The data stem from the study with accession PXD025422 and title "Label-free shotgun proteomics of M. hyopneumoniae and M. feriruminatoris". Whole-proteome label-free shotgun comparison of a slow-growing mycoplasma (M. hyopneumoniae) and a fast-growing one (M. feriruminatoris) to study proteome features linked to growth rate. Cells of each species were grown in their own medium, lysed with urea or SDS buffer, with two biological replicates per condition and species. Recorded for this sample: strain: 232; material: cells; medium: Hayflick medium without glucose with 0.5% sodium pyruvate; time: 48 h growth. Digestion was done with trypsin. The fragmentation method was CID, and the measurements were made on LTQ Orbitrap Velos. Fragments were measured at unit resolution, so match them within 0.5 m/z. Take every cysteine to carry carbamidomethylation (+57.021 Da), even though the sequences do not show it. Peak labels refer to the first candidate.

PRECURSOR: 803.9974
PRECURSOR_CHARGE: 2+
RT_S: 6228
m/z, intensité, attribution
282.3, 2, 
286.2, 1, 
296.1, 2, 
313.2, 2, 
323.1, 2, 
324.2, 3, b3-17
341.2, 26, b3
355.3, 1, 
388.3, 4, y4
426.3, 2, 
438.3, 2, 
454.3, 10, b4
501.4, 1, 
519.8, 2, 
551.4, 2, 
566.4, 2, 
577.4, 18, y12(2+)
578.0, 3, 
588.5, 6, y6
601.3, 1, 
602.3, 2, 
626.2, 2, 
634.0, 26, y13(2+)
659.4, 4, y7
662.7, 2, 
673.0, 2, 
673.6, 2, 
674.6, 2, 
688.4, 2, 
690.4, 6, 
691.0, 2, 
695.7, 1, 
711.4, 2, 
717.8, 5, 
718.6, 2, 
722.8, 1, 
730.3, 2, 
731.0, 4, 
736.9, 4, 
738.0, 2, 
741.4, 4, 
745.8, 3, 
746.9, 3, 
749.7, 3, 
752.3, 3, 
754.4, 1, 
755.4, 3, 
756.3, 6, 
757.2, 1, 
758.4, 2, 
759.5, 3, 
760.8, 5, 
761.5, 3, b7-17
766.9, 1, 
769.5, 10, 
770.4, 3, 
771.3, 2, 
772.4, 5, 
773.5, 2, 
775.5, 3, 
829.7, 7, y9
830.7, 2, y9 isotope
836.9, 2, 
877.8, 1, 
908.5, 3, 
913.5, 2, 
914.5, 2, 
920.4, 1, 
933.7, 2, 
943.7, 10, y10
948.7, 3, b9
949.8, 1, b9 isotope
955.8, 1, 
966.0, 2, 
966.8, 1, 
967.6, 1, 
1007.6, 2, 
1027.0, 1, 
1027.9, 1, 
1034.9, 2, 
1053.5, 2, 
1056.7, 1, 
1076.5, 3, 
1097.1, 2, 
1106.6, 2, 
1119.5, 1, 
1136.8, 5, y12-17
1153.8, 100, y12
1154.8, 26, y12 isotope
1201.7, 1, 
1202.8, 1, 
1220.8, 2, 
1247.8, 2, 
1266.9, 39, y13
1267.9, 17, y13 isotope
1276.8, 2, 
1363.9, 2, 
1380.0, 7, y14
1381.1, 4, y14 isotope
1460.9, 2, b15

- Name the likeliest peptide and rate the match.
  NLILPINGLASIGAIK
Estimated probability: 99%

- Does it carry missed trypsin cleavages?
  None were missed.